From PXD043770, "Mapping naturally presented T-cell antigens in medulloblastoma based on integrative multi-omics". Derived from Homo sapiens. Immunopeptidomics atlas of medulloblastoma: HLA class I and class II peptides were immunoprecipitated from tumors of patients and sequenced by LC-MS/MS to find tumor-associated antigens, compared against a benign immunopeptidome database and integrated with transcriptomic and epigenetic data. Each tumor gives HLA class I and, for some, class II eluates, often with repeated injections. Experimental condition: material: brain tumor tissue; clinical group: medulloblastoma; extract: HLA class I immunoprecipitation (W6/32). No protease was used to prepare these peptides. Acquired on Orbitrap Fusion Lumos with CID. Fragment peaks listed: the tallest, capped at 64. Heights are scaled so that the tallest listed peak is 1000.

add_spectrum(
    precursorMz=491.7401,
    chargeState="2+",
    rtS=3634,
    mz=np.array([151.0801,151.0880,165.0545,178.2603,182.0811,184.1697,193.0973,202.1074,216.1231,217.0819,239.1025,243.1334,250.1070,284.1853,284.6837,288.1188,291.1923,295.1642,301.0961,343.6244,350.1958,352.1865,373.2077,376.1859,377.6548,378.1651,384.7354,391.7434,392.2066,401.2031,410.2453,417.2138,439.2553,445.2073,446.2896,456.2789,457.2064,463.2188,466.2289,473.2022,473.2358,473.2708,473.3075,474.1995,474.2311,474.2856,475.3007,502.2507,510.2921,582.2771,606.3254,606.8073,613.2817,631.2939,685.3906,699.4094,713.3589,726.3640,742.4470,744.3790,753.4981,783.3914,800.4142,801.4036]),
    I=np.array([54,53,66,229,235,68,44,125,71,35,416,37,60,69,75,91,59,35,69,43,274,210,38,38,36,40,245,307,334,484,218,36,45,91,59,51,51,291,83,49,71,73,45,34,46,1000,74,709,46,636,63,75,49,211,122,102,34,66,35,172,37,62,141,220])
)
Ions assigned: 182.0811: y1 +Y, 239.1025: y2 +G, 352.1865: y3 +L, 582.2771: y5 +TE, 217.0819: b2 +SE, 288.1188: b3 +A, 401.2031: b4 +L, 502.2507: b5 +T, 631.2939: b6 +E, 744.3790: b7 +L, 801.4036: b8 +G, 463.2188: y4-H2O, 613.2817: b6-H2O, 726.3640: b7-H2O, 783.3914: b8-H2O, 373.2077: a4, 243.1334: int EL
Assignment: SEALTELGY
Estimated probability: 99%
Modifications: none; Molecular formula: C43H67N9O17; Protein match: Serine hydroxymethyltransferase, cytosolic (SHMT1, P34896); Position in protein: 339-347; Protein's organism: Homo sapiens; Neutral mass: 981.466 Da; Stretches of unproven order: S1-E2